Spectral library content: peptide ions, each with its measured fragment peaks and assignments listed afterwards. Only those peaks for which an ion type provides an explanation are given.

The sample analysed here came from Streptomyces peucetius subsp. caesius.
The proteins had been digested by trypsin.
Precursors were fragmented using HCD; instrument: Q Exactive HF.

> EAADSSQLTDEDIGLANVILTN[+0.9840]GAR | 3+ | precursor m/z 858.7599
185.129 4 internal-LA
186.088 10 internal-AN
186.124 11 internal-NV-CO
197.129 5 internal-LT-H2O
201.087 9 b2
214.119 6 internal-NV
215.140 5 internal-LT
216.098 4 internal-SQ
217.082 7 internal-TD
242.151 5 internal-QL
245.076 7 internal-DE
254.114 5 b3-H2O
274.104 5 internal-ADS
285.156 8 internal-ANV
299.172 5 internal-LAN
303.178 86 y3
356.192 5 internal-GLAN
360.107 7 internal-DED
369.139 8 b4-H2O
400.196 7 y4-H2O
401.179 6 y4-NH3
418.205 38 y4
456.175 10 b5-H2O
461.151 9 internal-TDED
474.186 5 b5
519.251 42 y5
632.338 61 y6
671.261 4 b7-H2O
689.277 6 b7
745.422 100 y7
784.347 11 b8-H2O
802.358 11 b8
844.492 21 y8
885.396 7 b9-H2O
903.402 6 b9
941.501 4 y9-NH3
958.535 36 y9
1012.540 5 y10-NH3
1029.571 26 y10
1182.647 8 y12-NH3
1199.681 21 y12
1262.492 15 b12
1414.597 5 b14-H2O
1432.613 10 b14
Est. probability: 0.99

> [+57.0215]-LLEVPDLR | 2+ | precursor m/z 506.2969
70.066 24 imm P
72.082 22 imm V
84.045 6 imm E-H2O
86.097 100 imm L/I
102.055 4 imm E
112.087 4 imm R-NH3
143.118 92 a1
158.093 4 y1-NH3
171.113 3 b1
175.119 28 y1
213.087 4 internal-PD
215.140 3 internal-LE-CO
243.134 4 internal-LE
256.202 46 a2
284.197 9 b2
288.203 53 y2
413.241 5 b3
483.258 5 y4-NH3
500.283 10 y4
599.352 10 y5
710.384 3 y6-H2O
728.395 22 y6
841.485 6 y7
Est. probability: 0.90

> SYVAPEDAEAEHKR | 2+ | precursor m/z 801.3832
136.076 7 imm Y
175.119 18 y1
199.108 6 internal-PE-CO
223.108 68 a2
227.101 6 internal-PE
251.103 89 b2
342.130 9 internal-PED
350.172 49 b3
413.165 6 internal-APED
421.210 6 b4
440.276 8 y3
478.234 6 y8++
591.282 46 y10++
626.797 16 y11++
640.355 7 y5
769.393 10 y6
840.428 20 y7
955.460 25 y8
1084.513 10 y9
1181.555 100 y10
1252.588 22 y11
Est. probability: 0.99